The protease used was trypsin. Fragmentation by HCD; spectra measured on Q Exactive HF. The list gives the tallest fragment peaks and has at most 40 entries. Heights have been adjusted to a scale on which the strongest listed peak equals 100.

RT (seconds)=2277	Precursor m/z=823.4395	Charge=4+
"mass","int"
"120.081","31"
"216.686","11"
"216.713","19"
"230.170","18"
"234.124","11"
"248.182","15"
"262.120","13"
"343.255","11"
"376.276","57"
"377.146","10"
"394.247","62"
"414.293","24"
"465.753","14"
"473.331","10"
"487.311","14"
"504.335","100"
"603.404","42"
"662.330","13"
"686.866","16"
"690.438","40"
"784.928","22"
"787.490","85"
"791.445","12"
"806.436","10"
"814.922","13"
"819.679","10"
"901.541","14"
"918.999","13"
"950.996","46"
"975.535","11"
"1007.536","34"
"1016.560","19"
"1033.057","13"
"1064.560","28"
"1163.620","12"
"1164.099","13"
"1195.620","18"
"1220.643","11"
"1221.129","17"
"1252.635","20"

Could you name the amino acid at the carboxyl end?
K, that is, lysine.

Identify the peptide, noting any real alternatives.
{"(+229.16)-LAPASNM(+15.99)ASQRPVSSTGINFDNPSVQK(+229.16)": "99%"}

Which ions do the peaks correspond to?
504.34 → y2
787.49 → y5
394.25 → y5 2+
376.28 → y1
951.00 → b17 2+
603.40 → y3
690.44 → y4
1007.54 → b18 2+
120.08 → imm F
1064.56 → b19 2+
414.29 → b2
784.93 → b13 2+
1252.64 → b22 2+
1016.56 → y7
230.17 → tag ion
686.87 → b11 2+
901.54 → y6
487.31 → y2-NH3
262.12 → internal-NF
1163.62 → y8
234.12 → internal-NF-CO
343.26 → b1
377.15 → internal-NFD

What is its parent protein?
Nuclear receptor coactivator 5 (Ncoa5, A0A8I6AHM9), residues 523 to 549.

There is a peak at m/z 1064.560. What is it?
m/z 1064.560 is labelled b19 2+, which refers to the first 19 residues (LAPASNMASQRPVSSTGIN), charge 2+.

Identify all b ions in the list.
b1, b2, b11, b13, b17, b18, b19 and b22.